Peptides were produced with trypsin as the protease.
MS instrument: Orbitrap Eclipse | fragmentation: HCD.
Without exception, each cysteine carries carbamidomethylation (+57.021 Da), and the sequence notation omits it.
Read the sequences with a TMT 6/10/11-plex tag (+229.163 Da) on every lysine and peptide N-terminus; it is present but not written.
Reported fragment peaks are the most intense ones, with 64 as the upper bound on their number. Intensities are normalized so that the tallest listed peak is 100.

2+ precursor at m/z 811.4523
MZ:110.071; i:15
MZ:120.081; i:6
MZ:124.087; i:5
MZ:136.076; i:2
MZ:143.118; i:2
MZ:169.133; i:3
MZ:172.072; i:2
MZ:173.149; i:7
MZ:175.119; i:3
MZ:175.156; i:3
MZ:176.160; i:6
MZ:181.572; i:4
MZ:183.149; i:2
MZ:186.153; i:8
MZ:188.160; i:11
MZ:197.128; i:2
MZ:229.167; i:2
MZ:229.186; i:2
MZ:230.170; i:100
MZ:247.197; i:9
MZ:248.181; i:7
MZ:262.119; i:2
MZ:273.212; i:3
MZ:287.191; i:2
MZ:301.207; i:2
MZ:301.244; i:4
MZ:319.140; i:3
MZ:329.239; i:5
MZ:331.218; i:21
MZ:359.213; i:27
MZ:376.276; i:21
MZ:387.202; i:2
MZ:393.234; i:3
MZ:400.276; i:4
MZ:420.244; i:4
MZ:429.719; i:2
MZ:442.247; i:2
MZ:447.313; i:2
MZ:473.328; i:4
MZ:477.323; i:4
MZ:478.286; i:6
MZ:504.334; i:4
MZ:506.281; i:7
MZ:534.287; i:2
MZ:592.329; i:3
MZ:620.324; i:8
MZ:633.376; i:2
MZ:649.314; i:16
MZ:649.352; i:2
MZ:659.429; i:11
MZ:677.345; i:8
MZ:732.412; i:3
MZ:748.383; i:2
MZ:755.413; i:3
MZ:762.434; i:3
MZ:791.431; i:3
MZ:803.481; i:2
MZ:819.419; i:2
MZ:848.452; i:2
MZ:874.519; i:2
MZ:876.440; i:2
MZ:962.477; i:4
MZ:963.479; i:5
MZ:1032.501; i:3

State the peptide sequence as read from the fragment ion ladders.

Precursor neutral mass is 1620.890 Da (m/z 811.4523, charge state 2+).

Take water plus a proton (19.018) as the start and read the y series from the C-terminus:
y1 376.276: +357.258 = K(+229.16)
y2 447.313: +71.037 = A
y3 504.334: +57.021 = G
y4 633.376: +129.042 = E
y6 803.481: +170.105 = perhaps A + V, or G + L/I (order unknown)
y7 874.519: +71.038 = A
Subtract the last y ion from the whole peptide (MH+): 747.38 = residues left unassigned

b series, N-terminal end first, starting from the mass of a proton (1.007):
b1 420.244: +419.237 = W(+3.99) with the terminal +229.16
b2 534.287: +114.043 = N
b3 649.314: +115.027 = D
b4 748.383: +99.069 = V
b5 819.419: +71.036 = A
b6 876.440: +57.021 = G

b 876.440 plus y 633.376 differs from the neutral mass plus two protons by 113.09 = L/I

This spectrum was matched to W(kyn)NDVAGLEGAK, which has a computed mass of 1620.888 Da. Note that the steps do not separate L from I.

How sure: 90%
Fragment annotation: 376.276 y1 | 447.313 y2 | 504.334 y3 | 633.376 y4 | 803.481 y6 | 874.519 y7 | 420.244 b1 | 534.287 b2 | 649.314 b3 | 748.383 b4 | 819.419 b5 | 876.440 b6 | 848.452 a6 | 230.170 whole tag